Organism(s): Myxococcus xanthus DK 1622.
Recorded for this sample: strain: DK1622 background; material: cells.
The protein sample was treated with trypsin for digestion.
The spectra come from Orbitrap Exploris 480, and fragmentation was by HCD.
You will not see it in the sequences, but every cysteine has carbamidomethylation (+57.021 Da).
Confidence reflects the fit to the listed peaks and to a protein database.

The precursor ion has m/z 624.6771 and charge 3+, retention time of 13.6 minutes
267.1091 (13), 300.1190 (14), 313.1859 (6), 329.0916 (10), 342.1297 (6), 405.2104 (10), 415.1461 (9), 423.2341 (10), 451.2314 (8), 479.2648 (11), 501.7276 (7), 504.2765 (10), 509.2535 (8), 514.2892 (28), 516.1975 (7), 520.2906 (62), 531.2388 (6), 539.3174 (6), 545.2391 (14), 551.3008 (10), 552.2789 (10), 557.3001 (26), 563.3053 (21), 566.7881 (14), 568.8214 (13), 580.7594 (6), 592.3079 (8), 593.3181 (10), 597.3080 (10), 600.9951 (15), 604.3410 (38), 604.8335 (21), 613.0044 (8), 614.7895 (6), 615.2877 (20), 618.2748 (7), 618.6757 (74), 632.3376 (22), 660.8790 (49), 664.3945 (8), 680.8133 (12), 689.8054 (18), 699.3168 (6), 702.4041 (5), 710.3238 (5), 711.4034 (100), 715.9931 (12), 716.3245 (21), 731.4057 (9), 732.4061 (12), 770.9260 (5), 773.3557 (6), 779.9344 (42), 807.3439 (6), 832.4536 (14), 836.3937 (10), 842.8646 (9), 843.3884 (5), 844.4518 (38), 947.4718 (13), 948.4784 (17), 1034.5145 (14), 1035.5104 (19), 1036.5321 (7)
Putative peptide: ALEHTLAQAQQPGRPVR (90%)
Modified residues: none; Elemental formula: C80H134N28O24; Error: -1.7 ppm; From protein: Thioesterase-like protein (MXAN_0761, Q1DE96); Protein positions: 45-61; Protein's organism: Myxococcus xanthus; Residues the ladder does not order: A1-L2, Q8-R17
Explained peaks: 313.1859 -> internal LAQ; 423.2341 -> a4; 451.2314 -> b4; 520.2906 -> y14^3; 552.2789 -> b5; 563.3053 -> y15^3; 568.8214 -> y10^2; 604.3410 -> y11^2; 618.6757 -> precursor-H2O^3; 660.8790 -> y12^2; 664.3945 -> y6-NH3; 702.4041 -> y13-H2O^2; 711.4034 -> y13^2; 770.9260 -> y14-H2O^2; 779.9344 -> y14^2; 844.4518 -> y15^2
Probable co-eluting peptide: DPSDTVQVTER [z=2] - 300.1190 -> b3; 405.2104 -> y3; 415.1461 -> b4; 504.2765 -> y4; 516.1975 -> b5; 632.3376 -> y5; 731.4057 -> y6; 832.4536 -> y7; 1034.5145 -> y9